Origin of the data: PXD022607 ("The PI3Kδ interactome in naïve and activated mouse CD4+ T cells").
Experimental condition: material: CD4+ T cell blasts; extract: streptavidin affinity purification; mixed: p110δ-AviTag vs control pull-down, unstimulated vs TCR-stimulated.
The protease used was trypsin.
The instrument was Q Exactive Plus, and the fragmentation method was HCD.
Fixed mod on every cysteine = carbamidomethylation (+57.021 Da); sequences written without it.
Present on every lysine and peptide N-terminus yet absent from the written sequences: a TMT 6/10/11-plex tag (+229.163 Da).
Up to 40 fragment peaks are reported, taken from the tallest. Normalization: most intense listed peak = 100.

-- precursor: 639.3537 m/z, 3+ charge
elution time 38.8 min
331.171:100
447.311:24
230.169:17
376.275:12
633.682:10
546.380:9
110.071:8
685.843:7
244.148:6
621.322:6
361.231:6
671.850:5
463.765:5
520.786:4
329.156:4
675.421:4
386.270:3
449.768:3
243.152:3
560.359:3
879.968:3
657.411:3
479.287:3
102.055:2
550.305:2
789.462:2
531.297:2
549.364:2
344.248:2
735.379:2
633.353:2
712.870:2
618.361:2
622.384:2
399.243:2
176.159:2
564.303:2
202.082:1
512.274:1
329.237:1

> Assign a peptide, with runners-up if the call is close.
RPGVTGENSNEVAK [99%]

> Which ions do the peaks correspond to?
102.055 (immonium E); 230.169 (cleaved tag); 376.275 (y1); 386.270 (b1); 399.243 (b6(2+)); 447.311 (y2); 463.765 (b7(2+)); 512.274 (b8-NH3(2+)); 520.786 (b8(2+)); 546.380 (y3); 564.303 (b9(2+)); 621.322 (b10(2+)); 622.384 (b4-NH3); 633.353 (p-H2O(3+)); 633.682 (p-NH3(3+)); 657.411 (y4-H2O); 675.421 (y4); 685.843 (b11(2+)); 735.379 (b12(2+)); 789.462 (y5)

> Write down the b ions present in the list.
b1, b6, b7, b8, b9, b10, b11 and b12.

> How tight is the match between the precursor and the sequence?
Calculated m/z 639.3582 implies an error of -7.1 ppm.

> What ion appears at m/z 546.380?
Peak m/z 546.380 -> y3: the last 3 residues (VAK), charge 1+.